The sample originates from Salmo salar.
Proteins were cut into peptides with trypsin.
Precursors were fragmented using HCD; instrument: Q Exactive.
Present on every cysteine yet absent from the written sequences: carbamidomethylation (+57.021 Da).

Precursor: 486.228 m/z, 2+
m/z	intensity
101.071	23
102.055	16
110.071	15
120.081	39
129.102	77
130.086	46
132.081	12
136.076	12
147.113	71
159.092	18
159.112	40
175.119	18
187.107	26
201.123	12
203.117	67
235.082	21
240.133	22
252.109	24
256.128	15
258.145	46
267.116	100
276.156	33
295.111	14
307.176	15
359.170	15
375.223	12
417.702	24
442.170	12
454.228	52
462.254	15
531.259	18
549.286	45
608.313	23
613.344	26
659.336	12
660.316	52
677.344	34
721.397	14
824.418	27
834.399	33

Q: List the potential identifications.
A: M[+15.9949]FQSSVEK [secure]

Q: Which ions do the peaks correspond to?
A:
Imm-Q	101.07
Imm-E	102.06
Imm-F	120.08
y1-H2O	129.10
y1-NH3	130.09
y1	147.11
internal SV-CO	159.11
internal SV	187.11
y2-H2O	258.15
a2	267.12
y2	276.16
b2	295.11
b3-CH4SO	359.17
y3	375.22
prec-CH4SO²⁺	454.23
y4	462.25
y5	549.29
y6-H2O	659.34
y6-NH3	660.32
y6	677.34
y7	824.42

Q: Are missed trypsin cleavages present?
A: None were missed.